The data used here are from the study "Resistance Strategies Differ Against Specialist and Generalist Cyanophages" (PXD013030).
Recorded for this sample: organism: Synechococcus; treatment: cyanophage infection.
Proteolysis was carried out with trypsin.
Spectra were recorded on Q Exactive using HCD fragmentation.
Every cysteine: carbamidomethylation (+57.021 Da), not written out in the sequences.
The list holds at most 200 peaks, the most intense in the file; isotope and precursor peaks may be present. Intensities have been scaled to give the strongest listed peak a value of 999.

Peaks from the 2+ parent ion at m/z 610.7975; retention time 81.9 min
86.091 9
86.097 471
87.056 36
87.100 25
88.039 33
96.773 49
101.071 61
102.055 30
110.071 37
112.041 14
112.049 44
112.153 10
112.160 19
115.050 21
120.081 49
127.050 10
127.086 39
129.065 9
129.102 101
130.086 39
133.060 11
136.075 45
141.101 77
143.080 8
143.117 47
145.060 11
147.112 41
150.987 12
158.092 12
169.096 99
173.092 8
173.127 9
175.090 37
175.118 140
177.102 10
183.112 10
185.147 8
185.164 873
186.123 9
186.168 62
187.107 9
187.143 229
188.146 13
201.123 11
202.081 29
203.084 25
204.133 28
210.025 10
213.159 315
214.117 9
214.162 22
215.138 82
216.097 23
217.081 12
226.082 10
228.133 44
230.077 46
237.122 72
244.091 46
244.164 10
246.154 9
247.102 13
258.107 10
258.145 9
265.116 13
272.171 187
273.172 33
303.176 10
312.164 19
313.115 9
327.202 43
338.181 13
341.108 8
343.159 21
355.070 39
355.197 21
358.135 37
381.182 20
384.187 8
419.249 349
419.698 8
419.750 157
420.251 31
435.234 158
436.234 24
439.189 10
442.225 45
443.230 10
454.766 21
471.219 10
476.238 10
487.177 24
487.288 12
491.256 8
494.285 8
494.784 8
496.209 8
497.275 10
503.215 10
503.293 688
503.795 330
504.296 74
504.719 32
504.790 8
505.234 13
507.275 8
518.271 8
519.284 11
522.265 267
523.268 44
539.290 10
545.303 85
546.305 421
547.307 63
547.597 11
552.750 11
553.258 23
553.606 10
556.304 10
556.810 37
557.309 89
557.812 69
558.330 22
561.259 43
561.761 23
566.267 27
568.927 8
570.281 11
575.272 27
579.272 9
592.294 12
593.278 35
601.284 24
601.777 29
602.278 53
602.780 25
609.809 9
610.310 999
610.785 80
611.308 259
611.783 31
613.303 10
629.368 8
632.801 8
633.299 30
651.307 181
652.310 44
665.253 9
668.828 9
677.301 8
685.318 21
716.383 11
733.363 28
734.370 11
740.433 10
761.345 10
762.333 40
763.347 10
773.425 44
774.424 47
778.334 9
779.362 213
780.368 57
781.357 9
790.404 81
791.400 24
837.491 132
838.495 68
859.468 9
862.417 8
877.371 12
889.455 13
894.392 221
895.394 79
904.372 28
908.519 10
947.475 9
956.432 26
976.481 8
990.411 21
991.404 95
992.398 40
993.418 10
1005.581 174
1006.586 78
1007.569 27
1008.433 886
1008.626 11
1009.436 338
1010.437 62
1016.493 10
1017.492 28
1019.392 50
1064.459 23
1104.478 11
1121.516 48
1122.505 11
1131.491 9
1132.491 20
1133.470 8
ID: VINDQESPYR 0.99
PTMs: none
Monoisotopic mass: 1219.5833 Da
Intensity explained: 44%
Neutral mass: 1219.580 Da
Residues whose order the peaks leave open: none
Peaks accounted for: 175.118 [y1]; 338.181 [y2]; 435.234 [y3]; 522.265 [y4]; 651.307 [y5]; 779.362 [y6]; 894.392 [y7]; 1008.433 [y8]; 504.719 [y8^2]; 1121.516 [y9]; 561.259 [y9^2]; 213.159 [b2]; 327.202 [b3]; 442.225 [b4]; 570.281 [b5]; 158.092 [y1-NH3]; 505.234 [y4-NH3]; 633.299 [y5-H2O]; 762.333 [y6-NH3]; 381.182 [y6-H2O^2]; 877.371 [y7-NH3]; 439.189 [y7-NH3^2]; 991.404 [y8-NH3]; 496.209 [y8-NH3^2]; 552.750 [y9-NH3^2]; 553.258 [b5-NH3]; 185.164 [a2]; 602.278 [p-NH3^2]; 202.081 [internal ND-CO]; 216.097 [internal DQ-CO]; 217.081 [internal ES]; 228.133 [internal IN]; 230.077 [internal ND]; 244.091 [internal DQ]; 258.107 [internal QE]; 343.159 [internal IND]; 358.135 [internal NDQ]; 471.219 [internal INDQ]; 487.177 [internal NDQE]; 86.097 [L/I immonium]; 87.056 [N immonium]; 88.039 [D immonium]; 101.071 [Q immonium]; 102.055 [E immonium]; 136.075 [Y immonium]; 87.100 [L/I immonium isotope]; 186.168 [a2 isotope]; 214.162 [b2 isotope]; 436.234 [y3 isotope]; 443.230 [b4 isotope]; 523.268 [y4 isotope]; 561.761 [y9^2 isotope]; 602.780 [p-NH3^2 isotope]; 652.310 [y5 isotope]; 780.368 [y6 isotope]; 895.394 [y7 isotope]; 1009.436 [y8 isotope]; 1010.437 [y8 2nd isotope]